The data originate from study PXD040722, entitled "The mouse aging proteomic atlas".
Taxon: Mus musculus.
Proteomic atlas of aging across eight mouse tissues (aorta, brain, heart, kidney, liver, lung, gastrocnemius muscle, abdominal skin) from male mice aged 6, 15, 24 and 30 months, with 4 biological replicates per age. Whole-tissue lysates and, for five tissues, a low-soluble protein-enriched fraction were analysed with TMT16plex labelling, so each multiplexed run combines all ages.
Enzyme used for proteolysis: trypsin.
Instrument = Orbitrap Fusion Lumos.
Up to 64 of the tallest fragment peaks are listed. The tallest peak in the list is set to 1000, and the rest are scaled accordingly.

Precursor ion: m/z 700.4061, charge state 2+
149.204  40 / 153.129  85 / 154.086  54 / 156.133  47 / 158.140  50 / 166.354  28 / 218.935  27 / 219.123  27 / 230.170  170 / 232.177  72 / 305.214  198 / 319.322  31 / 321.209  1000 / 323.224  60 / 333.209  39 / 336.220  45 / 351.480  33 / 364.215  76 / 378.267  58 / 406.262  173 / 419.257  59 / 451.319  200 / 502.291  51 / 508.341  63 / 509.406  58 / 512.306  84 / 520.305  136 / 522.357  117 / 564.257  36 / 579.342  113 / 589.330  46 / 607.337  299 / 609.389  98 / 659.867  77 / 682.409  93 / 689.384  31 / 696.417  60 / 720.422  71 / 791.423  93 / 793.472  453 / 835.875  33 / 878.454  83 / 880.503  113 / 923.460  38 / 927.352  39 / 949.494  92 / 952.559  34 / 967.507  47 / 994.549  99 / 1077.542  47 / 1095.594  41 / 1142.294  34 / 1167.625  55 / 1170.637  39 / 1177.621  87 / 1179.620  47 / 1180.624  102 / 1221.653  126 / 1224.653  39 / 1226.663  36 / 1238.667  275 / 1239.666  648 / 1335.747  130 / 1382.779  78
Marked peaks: whole tag at 305.214, a1 at 378.267, b1 at 406.262, y1 at 451.319, b2-H2O at 502.291, b2 at 520.305, y2 at 522.357, a3 at 579.342, b3-H2O at 589.330, b3 at 607.337, y3 at 609.389, y4 at 696.417, b5 at 791.423, y5 at 793.472, b6 at 878.454, y6 at 880.503, b7 at 949.494, y7 at 994.549
Peptide candidates:
  [TMTpro]-TNSPSSAK[TMTpro], probability 0.99
Mods: a TMTpro tag on the N-terminus and a TMTpro tag on K8
Chemical formula: C47[13C]14H104N12[15N]4O20
Precursor mass error: +0.9 ppm
Share of listed intensity explained: 36%
Protein match: E3 ubiquitin-protein ligase TRIP12 (Trip12, G5E870)
Residues: 83-90
Residues whose order the peaks leave open: none